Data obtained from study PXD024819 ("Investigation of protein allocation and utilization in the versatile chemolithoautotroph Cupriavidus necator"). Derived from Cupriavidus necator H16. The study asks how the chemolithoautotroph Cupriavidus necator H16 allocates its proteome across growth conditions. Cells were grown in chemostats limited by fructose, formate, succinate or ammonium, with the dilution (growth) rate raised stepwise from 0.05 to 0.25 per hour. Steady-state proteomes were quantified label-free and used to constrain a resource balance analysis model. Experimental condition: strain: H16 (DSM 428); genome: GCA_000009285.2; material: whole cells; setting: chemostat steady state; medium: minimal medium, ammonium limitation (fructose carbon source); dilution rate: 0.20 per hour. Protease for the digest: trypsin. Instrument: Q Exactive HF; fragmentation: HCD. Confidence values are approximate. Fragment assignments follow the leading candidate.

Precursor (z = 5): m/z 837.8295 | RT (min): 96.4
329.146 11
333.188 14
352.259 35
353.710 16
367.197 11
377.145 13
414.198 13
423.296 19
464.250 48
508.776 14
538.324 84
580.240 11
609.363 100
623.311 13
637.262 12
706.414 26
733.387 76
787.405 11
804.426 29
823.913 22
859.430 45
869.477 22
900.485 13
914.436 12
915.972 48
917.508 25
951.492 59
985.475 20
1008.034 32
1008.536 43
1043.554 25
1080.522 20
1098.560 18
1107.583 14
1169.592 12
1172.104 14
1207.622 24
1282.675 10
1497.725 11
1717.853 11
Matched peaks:
367.197: y3 +YGK
464.250: y4 +P
733.387: y7 +PAT
804.426: y8 +A
917.508: y9 +L
823.913: y15++
1717.853: y16 +A
859.430: y16++
915.972: y17++ +I
951.492: y18++ +A
1008.034: y19++ +L
1043.554: y20++ +A
1107.583: y21++ +Q
1172.104: y22++ +E
1207.622: y23++ +A
352.259: b3 +(+26.02)-VLL
423.296: b4 +A
538.324: b5 +D
609.363: b6 +A
706.414: b7 +P
869.477: b8 +Y
787.405: y8-NH3
900.485: y9-NH3
329.146: int(AEQ)
377.145: int(FGDG)
414.198: int(AENV)
580.240: int(PYFGD)
637.262: int(PYFGDG)
1008.536: y19++ isotope
Candidates, best first:
- (+26.02)-VLLADAPYFGDGLAENVAEQALAIANDYSHILAPATPYGK - 0.90
Mods: an acetaldehyde adduct on the N-terminus
Monoisotopic mass: 4184.1106 Da
Matched intensity: 85%
Bonds covered: 20 of 39
Protein: Electron transfer flavoprotein subunit alpha (fixB, Q0KDF9)
Taxon: Cupriavidus necator